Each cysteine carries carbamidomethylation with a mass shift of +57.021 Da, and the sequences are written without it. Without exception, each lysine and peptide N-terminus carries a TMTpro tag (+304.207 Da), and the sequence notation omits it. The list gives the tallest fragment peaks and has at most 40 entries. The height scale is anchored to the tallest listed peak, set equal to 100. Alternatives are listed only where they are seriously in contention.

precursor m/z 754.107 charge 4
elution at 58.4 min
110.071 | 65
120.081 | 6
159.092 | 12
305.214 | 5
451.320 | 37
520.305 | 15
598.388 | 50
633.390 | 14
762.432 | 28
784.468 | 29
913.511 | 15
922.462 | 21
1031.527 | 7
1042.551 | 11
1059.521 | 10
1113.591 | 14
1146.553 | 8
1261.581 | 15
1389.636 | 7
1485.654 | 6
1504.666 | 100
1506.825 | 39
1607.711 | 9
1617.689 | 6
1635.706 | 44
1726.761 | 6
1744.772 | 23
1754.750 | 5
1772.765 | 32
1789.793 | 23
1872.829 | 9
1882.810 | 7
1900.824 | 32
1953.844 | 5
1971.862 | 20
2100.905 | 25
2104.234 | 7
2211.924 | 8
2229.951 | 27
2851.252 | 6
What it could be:
- SQLECHSDQN[+0.9840]MHQAEEWFK - very high, 98%
Modifications: deamidation on N10
Calculated mass: 3012.3991 Da
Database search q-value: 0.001
From protein: Neurofilament medium polypeptide (Nefm, P12839)
Species: Rattus norvegicus
Order taken from the database: S1-Q2
Peak annotations:
110.071 | 65 <immonium H>
120.081 | 6 <immonium F>
159.092 | 12 <immonium W>
305.214 | 5 <intact tag>
451.320 | 37 <y1>
520.305 | 15 <b2>
598.388 | 50 <y2>
633.390 | 14 <b3>
762.432 | 28 <b4>
784.468 | 29 <y3>
913.511 | 15 <y4>
922.462 | 21 <b5>
1031.527 | 7 <a6>
1042.551 | 11 <y5>
1059.521 | 10 <b6>
1113.591 | 14 <y6>
1146.553 | 8 <b7>
1261.581 | 15 <b8>
1389.636 | 7 <b9>
1485.654 | 6 <n/a>
1504.666 | 100 <b10>
1506.825 | 39 <n/a>
1607.711 | 9 <a11>
1617.689 | 6 <b11-H2O>
1635.706 | 44 <b11>
1726.761 | 6 <n/a>
1744.772 | 23 <a12>
1754.750 | 5 <b12-H2O>
1772.765 | 32 <b12>
1789.793 | 23 <n/a>
1872.829 | 9 <a13>
1882.810 | 7 <b13-H2O>
1900.824 | 32 <b13>
1953.844 | 5 <b14-H2O>
1971.862 | 20 <b14>
2100.905 | 25 <b15>
2104.234 | 7 <n/a>
2211.924 | 8 <b16-H2O>
2229.951 | 27 <b16>
2851.252 | 6 <n/a>

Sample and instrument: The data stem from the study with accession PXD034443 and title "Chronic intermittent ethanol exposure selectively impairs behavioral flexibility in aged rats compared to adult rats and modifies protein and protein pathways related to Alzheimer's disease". Species: Rattus norvegicus. Sample conditions: material: hippocampus; time: young adult (8 weeks old at start); tmt mix: ethanol gavage and water gavage rats; fraction: 15. Peptides were generated by digestion with trypsin. The instrument used was Q Exactive HF.